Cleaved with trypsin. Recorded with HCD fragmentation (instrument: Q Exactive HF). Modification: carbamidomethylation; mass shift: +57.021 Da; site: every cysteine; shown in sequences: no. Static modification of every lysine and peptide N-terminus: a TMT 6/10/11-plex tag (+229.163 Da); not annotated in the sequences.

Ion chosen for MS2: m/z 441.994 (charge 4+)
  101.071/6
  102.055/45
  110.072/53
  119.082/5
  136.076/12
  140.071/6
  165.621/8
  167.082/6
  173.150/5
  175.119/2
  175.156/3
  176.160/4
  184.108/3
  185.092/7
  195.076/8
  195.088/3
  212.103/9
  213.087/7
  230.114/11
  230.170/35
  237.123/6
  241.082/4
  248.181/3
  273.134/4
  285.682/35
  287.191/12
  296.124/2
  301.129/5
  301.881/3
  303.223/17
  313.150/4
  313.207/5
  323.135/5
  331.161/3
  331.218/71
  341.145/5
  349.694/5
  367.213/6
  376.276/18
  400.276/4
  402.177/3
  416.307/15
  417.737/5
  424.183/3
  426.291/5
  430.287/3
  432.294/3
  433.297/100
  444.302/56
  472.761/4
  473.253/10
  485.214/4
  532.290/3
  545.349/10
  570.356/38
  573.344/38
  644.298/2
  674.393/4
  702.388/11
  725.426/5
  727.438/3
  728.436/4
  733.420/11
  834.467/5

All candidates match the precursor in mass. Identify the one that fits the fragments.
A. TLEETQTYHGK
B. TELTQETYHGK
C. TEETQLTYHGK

It is A, TLEETQTYHGK. Number of matched b and y ions: 13 for A, 11 for B and 9 for C.

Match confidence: 99%
Annotated peaks: 433.297: y(2); 331.218: b(1); 444.302: b(2); 110.072: Imm-H; 102.055: Imm-E; 570.356: y(3); 573.344: b(3); 285.682: y(3) 2+; 230.170: intact tag; 376.276: y(1); 303.223: a(1); 416.307: a(2); 136.076: Imm-Y; 230.114: int(TQ); 733.420: y(4); 702.388: b(4); 545.349: a(3); 473.253: y(6)-NH3 2+; 212.103: int(TQ-H2O); 367.213: y(4) 2+; 101.071: Imm-Q; 301.129: int(YH); 426.291: b(2)-H2O; 834.467: y(5); 417.737: y(5) 2+; 313.150: int(TQT-H2O); 273.134: int(YH-CO); 674.393: a(4); 472.761: y(6)-H2O 2+; 532.290: y(7) 2+; 195.088: int(HG); 331.161: int(TQT); 402.177: int(TYH)